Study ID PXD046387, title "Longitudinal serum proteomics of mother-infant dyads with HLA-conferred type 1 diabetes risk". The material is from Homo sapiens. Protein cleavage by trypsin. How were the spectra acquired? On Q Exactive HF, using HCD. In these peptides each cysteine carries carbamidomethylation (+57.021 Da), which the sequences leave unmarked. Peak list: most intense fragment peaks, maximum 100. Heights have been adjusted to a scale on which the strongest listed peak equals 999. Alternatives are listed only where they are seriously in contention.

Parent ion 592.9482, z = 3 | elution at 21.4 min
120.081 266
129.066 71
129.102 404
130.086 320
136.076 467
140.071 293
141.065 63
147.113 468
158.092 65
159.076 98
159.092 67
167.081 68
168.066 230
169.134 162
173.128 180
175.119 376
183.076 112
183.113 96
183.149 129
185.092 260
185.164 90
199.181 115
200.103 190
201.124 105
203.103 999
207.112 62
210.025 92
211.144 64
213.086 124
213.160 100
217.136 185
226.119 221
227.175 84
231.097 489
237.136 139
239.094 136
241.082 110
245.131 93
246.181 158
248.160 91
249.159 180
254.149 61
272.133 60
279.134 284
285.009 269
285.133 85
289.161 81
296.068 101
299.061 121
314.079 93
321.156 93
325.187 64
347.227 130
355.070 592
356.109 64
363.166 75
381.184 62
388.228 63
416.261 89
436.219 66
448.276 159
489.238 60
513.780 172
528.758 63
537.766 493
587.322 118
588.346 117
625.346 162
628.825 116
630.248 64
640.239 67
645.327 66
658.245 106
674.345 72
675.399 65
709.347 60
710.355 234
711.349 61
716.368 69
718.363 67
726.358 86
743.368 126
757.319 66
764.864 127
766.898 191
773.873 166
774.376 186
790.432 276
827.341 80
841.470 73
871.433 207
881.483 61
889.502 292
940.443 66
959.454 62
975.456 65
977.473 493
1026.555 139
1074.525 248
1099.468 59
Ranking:
1. TEEEDFHVDQVTTVK (0.99)
Modified residues: none
Theoretical neutral mass: 1775.8214 Da
Mass error: +0.8 ppm
Share of listed intensity explained: 33%
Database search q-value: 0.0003
Neutral mass: 1775.823 Da
Termini: one end was not made by the enzyme
Order not fixed by the main ion series: T1-E2, E4-D5, Q10-V11
Interpreted peaks: 147.113: y1, 246.181: y2, 347.227: y3, 448.276: y4, 675.399: y6, 790.432: y7, 889.502: y8, 1026.555: y9, 513.780: y9++, 587.322: y10++, 709.347: y12++, 773.873: y13++, 231.097: b2, 129.102: y1-H2O, 130.086: y1-NH3, 764.864: y13-H2O++, 213.086: b2-H2O, 757.319: b13-H2O++, 203.103: a2, 120.081: imm(F), 774.376: y13++ 13C